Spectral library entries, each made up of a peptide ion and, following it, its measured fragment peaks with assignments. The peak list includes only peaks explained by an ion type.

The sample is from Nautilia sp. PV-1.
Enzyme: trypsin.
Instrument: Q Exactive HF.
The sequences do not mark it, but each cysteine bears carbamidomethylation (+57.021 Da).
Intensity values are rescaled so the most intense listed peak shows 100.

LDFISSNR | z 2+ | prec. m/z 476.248
  (120.081,67) = imm. F
  (175.119,17) = y1
  (201.123,22) = a2
  (229.118,34) = b2
  (233.165,23) = int. FI-CO
  (261.158,3) = int. FI
  (376.187,17) = b3
  (446.198,5) = y4-NH3
  (463.224,100) = y4
  (723.377,65) = y6
  (838.404,44) = y7
Confidence: 0.99